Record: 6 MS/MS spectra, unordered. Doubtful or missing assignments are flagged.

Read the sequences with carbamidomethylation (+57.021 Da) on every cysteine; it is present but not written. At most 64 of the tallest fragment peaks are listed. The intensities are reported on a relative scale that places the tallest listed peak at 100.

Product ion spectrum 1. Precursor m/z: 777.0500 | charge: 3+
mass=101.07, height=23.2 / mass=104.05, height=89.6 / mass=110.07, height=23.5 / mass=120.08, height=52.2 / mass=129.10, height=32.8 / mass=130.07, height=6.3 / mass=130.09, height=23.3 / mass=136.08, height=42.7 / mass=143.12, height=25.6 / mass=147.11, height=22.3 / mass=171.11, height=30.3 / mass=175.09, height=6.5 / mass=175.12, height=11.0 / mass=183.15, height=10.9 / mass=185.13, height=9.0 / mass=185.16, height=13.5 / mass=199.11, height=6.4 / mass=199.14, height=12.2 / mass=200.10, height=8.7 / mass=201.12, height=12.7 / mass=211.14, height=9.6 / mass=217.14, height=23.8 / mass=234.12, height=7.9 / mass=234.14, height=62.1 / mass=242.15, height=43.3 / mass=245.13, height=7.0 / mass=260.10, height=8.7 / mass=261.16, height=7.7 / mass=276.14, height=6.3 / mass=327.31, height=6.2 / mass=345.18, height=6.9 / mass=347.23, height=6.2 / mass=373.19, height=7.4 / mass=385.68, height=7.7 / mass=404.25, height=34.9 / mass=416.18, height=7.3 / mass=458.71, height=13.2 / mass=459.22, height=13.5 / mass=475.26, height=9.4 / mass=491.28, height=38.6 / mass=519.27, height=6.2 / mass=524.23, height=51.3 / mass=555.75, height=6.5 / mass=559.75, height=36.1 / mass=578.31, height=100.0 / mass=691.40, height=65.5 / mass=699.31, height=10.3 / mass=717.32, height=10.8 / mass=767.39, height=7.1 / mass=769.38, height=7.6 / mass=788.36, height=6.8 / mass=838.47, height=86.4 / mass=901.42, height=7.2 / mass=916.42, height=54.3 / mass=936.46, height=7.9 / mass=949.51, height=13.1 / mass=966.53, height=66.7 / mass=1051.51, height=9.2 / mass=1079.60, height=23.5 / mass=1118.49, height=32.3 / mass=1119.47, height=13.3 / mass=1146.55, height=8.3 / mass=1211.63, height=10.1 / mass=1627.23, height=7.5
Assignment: VAMQDATAQMAMLQFISSGLSK with an M+1 precursor
Estimated confidence: very likely
Matched peaks: 147.11 -> y1, 234.14 -> y2, 347.23 -> y3, 404.25 -> y4, 491.28 -> y5, 578.31 -> y6, 691.40 -> y7, 838.47 -> y8, 966.53 -> y9, 1079.60 -> y10, 171.11 -> b2, 717.32 -> b7, 788.36 -> b8, 916.42 -> b9, 1118.49 -> b11, 129.10 -> y1-H2O, 130.09 -> y1-NH3, 949.51 -> y9-NH3, 699.31 -> b7-H2O, 143.12 -> a2, 200.10 -> internal-AQ, 201.12 -> internal-IS, 217.14 -> internal-ML-CO, 242.15 -> internal-LQ, 245.13 -> internal-ML, 260.10 -> internal-MQ, 261.16 -> internal-FI, 276.14 -> internal-QF, 345.18 -> internal-ISSG, 416.18 -> internal-QDAT, 101.07 -> imm(Q), 104.05 -> imm(M), 120.08 -> imm(F)

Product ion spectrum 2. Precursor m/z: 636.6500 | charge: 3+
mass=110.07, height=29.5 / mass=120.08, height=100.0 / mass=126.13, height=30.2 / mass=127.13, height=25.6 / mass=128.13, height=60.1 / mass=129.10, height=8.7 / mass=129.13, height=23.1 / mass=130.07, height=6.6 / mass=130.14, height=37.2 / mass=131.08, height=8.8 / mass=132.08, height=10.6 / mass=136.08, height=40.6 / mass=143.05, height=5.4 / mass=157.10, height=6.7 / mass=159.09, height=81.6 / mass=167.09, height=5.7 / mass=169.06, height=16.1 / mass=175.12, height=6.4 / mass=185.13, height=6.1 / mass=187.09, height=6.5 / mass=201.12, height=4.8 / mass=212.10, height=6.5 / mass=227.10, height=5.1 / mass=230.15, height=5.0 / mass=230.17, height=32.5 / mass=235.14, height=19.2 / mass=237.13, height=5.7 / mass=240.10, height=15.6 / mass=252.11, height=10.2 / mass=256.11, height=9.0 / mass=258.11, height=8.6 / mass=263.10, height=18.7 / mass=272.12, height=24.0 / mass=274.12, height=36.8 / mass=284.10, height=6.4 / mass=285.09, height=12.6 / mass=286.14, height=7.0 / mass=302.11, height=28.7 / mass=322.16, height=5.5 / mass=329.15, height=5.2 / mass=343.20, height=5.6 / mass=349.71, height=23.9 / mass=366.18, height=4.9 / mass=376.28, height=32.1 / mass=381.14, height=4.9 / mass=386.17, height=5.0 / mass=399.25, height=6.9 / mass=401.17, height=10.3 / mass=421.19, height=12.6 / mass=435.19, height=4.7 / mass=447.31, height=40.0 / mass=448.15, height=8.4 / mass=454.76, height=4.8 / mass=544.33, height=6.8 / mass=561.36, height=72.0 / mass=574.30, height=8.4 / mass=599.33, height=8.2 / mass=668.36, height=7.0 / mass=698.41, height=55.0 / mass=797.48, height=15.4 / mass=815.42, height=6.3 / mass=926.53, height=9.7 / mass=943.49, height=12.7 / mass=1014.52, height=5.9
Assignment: FN[Deamidated]WYVDGVEVHNAKTK
Estimated confidence: toss-up
Matched peaks: 263.10 -> b2, 129.10 -> y1-H2O, 230.15 -> y2-H2O, 421.19 -> a3, 272.12 -> internal-VDG, 286.14 -> internal-GVE, 366.18 -> internal-EVH, 401.17 -> internal-DGVE, 435.19 -> internal-YVDG, 110.07 -> imm(H), 120.08 -> imm(F), 136.08 -> imm(Y), 159.09 -> imm(W)

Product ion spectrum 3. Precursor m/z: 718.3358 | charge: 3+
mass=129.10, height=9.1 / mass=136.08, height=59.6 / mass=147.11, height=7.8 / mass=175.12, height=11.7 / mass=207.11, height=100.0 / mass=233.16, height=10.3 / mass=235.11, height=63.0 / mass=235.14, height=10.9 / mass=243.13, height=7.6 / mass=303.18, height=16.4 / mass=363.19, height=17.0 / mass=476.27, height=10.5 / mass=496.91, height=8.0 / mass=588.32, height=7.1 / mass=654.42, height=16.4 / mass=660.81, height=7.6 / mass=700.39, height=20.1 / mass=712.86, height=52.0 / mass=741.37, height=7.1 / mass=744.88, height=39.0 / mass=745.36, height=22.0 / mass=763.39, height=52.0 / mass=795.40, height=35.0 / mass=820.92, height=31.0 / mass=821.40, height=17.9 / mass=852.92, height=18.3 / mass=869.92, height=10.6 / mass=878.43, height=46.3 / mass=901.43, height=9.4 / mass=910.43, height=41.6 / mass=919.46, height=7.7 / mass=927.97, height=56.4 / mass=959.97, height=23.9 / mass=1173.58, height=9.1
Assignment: AYVDDTPAEQM[Oxidation]KAEREQR
Estimated confidence: very likely
Matched peaks: 175.12 -> y1, 303.18 -> y2, 588.32 -> y4, 660.81 -> y10++, 744.88 -> y12++, 795.40 -> y13++, 852.92 -> y14++, 235.11 -> b2, 1173.58 -> y9-H2O, 712.86 -> y12-CH4SO++, 763.39 -> y13-CH4SO++, 901.43 -> y15-H2O++, 207.11 -> a2, 136.08 -> imm(Y)

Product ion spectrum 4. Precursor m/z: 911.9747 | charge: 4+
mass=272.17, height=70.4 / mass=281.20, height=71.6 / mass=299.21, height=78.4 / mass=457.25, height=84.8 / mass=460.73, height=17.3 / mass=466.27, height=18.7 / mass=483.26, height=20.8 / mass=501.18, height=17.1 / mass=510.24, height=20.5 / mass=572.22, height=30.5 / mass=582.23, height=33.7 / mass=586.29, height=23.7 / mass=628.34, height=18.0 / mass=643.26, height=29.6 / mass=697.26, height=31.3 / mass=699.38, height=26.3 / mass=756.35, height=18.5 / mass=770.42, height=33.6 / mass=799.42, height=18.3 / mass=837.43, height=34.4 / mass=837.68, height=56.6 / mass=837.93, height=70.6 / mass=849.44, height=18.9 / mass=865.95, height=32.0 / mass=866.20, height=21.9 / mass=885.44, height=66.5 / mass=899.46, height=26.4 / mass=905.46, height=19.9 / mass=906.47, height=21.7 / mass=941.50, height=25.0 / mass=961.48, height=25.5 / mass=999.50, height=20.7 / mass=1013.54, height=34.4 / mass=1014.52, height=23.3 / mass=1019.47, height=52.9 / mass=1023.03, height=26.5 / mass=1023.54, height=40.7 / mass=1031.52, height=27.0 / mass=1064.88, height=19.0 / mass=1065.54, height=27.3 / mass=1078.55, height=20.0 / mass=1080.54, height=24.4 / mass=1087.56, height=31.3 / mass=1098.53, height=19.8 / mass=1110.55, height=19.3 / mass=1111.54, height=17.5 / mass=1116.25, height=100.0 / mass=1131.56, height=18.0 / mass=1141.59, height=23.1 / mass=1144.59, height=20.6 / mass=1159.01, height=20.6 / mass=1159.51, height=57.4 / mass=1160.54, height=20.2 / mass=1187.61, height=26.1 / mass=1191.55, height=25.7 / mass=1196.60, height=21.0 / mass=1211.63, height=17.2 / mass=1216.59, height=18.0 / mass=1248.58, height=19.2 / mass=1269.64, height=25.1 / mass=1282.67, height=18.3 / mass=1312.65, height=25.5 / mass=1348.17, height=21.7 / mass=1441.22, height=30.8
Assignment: GKLPGPTLWASYSLEYGKAELEIQKDALEPGQR
Estimated confidence: near certain
Matched peaks: 457.25 -> y4, 586.29 -> y5, 699.38 -> y6, 770.42 -> y7, 885.44 -> y8, 1013.54 -> y9, 1141.59 -> y10, 941.50 -> y17++, 1023.03 -> y18++, 1087.56 -> y19++, 1187.61 -> y21++, 1312.65 -> y23++, 1348.17 -> y24++, 1441.22 -> y25++, 1064.88 -> y28+++, 1116.25 -> y30+++, 837.43 -> y30++++, 299.21 -> b3, 1014.52 -> y18-NH3++, 1078.55 -> y19-H2O++, 281.20 -> b3-H2O, 466.27 -> internal-PGPTL, 837.68 -> y30++++ isotope, 837.93 -> y30++++ 2nd isotope, 1023.54 -> y18++ isotope

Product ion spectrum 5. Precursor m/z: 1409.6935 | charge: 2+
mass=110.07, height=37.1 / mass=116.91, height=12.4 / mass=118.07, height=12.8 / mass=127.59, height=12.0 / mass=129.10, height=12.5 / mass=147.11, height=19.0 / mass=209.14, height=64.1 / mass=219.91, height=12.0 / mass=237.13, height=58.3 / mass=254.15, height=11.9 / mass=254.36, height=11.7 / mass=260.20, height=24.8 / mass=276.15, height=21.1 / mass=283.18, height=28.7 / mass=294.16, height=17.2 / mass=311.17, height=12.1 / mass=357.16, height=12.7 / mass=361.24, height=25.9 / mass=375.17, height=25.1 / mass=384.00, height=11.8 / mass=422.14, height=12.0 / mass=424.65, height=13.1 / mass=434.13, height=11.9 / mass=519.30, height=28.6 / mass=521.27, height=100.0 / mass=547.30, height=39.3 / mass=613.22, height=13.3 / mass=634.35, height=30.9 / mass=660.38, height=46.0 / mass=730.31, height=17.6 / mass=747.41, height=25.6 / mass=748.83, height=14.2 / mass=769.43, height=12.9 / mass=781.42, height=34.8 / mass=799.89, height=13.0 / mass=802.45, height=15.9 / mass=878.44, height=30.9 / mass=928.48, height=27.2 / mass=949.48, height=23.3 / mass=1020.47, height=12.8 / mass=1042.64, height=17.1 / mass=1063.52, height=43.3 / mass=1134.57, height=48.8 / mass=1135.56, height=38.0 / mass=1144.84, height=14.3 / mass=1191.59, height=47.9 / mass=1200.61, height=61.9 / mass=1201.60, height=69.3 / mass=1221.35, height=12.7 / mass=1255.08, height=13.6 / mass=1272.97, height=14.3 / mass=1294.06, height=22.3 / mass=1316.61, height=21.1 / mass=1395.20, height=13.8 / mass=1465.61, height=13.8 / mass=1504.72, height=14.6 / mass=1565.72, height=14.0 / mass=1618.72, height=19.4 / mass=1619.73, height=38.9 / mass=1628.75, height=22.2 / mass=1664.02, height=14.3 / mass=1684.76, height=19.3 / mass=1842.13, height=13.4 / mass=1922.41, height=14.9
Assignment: HVGPGVLSMANAGPNTN[Deamidated]GSQFFICTIK
Estimated confidence: likely
Next best: HVGPGVLSMANAGPN[Deamidated]TNGSQFFICTIK - long shot; HVGPGVLSMANAGPNTNGSQFFICTIK with an M+1 precursor - long shot
Matched peaks for the first candidate: 147.11 -> y1, 260.20 -> y2, 361.24 -> y3, 521.27 -> y4, 634.35 -> y5, 781.42 -> y6, 928.48 -> y7, 1200.61 -> y10, 237.13 -> b2, 294.16 -> b3, 547.30 -> b6, 660.38 -> b7, 747.41 -> b8, 878.44 -> b9, 949.48 -> b10, 1063.52 -> b11, 1134.57 -> b12, 1191.59 -> b13, 129.10 -> y1-H2O, 276.15 -> b3-H2O, 209.14 -> a2, 519.30 -> a6, 254.15 -> internal-VGP, 311.17 -> internal-VGPG, 357.16 -> internal-ICT-H2O, 375.17 -> internal-ICT, 110.07 -> imm(H), 1201.60 -> y10 isotope

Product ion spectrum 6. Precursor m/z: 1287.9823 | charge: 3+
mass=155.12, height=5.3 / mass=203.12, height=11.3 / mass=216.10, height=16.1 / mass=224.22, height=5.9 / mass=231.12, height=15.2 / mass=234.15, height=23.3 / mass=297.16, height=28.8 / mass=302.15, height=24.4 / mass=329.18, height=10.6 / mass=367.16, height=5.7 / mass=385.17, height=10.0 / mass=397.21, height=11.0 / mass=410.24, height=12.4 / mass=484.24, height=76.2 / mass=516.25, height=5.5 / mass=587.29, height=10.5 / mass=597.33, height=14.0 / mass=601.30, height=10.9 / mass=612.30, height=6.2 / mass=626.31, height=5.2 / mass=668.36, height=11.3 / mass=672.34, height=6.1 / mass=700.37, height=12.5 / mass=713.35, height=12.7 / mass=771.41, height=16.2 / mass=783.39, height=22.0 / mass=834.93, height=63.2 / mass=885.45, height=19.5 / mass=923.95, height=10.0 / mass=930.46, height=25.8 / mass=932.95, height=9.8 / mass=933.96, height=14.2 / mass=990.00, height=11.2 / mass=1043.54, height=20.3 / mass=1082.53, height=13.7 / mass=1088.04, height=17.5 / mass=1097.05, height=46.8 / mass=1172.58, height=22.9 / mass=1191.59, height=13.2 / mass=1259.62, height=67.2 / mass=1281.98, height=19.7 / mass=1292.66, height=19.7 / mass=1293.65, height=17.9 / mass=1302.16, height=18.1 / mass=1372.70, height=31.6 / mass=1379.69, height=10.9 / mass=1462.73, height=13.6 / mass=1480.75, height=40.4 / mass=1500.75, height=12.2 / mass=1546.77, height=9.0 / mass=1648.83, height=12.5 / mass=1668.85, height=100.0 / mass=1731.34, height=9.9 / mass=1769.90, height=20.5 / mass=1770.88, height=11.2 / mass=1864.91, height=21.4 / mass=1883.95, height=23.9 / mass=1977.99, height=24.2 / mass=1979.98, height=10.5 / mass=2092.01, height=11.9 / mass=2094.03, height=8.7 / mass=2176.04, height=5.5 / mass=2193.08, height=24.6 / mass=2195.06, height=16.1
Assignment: VMAVDALASSHPLSTPASEINTPAQISELFDAISYSK with an M+1 precursor
Estimated confidence: very likely
Matched peaks: 234.15 -> y2, 397.21 -> y3, 484.24 -> y4, 597.33 -> y5, 668.36 -> y6, 783.39 -> y7, 930.46 -> y8, 1043.54 -> y9, 1172.58 -> y10, 1259.62 -> y11, 1372.70 -> y12, 1500.75 -> y13, 1668.85 -> y15, 834.93 -> y15++, 1769.90 -> y16, 885.45 -> y16++, 1883.95 -> y17, 231.12 -> b2, 302.15 -> b3, 516.25 -> b5, 587.29 -> b6, 700.37 -> b7, 771.41 -> b8, 1082.53 -> b11, 1292.66 -> b13, 1379.69 -> b14, 1480.75 -> b15, 1648.83 -> b17, 1864.91 -> b19, 932.95 -> b19++, 1977.99 -> b20, 2193.08 -> b22, 1097.05 -> b22++, 933.96 -> y17-NH3++, 1979.98 -> y18-NH3, 990.00 -> y18-H2O++, 1462.73 -> b15-H2O, 923.95 -> b19-H2O++, 2176.04 -> b22-NH3, 1088.04 -> b22-H2O++, 203.12 -> a2, 1281.98 -> p-NH3+++, 216.10 -> internal-NT, 297.16 -> internal-PAQ, 329.18 -> internal-INT, 385.17 -> internal-PASE, 410.24 -> internal-PAQI, 612.30 -> internal-PASEIN, 626.31 -> internal-PAQISE

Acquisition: In terms of species, the sample is from Homo sapiens. Digestion protease: trypsin. Fragmentation method: HCD.